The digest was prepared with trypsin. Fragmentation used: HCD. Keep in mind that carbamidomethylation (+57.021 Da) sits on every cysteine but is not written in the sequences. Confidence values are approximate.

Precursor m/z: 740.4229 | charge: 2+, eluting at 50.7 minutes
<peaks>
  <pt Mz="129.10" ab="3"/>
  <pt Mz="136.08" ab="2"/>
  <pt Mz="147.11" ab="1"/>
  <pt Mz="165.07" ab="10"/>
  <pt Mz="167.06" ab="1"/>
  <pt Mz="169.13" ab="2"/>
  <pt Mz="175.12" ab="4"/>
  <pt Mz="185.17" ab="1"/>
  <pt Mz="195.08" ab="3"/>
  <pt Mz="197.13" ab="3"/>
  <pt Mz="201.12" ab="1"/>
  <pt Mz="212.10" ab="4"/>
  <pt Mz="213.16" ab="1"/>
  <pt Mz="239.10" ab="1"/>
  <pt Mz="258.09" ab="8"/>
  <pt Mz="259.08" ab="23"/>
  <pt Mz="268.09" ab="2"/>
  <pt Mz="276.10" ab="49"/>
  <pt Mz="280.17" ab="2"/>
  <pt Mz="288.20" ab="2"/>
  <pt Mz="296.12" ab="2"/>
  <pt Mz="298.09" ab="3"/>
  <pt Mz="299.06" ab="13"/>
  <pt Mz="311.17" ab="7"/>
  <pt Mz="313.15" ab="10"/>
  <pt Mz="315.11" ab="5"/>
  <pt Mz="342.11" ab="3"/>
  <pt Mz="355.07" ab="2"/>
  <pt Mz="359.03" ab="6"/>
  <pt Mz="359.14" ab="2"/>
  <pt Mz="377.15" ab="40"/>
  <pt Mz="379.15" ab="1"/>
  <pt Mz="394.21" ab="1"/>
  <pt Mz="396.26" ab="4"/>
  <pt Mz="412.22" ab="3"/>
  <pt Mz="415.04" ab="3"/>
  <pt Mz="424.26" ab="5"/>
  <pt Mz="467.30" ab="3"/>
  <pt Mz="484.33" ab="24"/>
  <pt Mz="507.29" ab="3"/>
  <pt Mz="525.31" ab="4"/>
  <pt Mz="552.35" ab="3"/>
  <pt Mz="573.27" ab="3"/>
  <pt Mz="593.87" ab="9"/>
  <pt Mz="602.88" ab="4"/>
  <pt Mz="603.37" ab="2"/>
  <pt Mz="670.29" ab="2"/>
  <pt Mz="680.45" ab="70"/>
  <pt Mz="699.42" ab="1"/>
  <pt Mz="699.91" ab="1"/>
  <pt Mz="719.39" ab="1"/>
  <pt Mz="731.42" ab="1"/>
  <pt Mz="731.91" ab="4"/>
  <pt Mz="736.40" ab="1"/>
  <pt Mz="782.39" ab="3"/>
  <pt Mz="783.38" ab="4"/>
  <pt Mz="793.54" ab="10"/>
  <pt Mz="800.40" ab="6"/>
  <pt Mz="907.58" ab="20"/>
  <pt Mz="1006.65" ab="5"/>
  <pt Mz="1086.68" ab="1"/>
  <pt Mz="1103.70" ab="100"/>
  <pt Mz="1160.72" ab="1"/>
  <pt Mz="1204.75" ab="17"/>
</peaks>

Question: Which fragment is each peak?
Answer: 169.13 (PV-CO internal), 175.12 (y1), 185.17 (VL-CO internal), 197.13 (PV internal), 212.10 (b2-CH4SO), 213.16 (VL internal), 258.09 (b2-H2O), 259.08 (b2-NH3), 276.10 (b2), 288.20 (y2), 311.17 (PVN internal), 313.15 (b3-CH4SO), 359.14 (b3-H2O), 377.15 (b3), 412.22 (TPVN internal), 424.26 (PVNI internal), 467.30 (y4-NH3), 484.33 (y4), 552.35 (y10++), 573.27 (b5), 593.87 (y11-H2O++), 602.88 (y11++), 670.29 (b6-NH3), 680.45 (y6), 731.42 (parent-H2O++), 731.91 (parent-NH3++), 736.40 (b7-CH4SO), 782.39 (b7-H2O), 783.38 (b7-NH3), 793.54 (y7), 800.40 (b7), 907.58 (y8), 1006.65 (y9), 1086.68 (y10-NH3), 1103.70 (y10), 1204.75 (y11)

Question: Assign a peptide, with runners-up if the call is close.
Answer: M(+15.99)QTPVNIPVPVLR (99%)

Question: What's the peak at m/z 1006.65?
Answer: mz=1006.65; ion=y9; description=the last 9 residues (VNIPVPVLR), charge 1+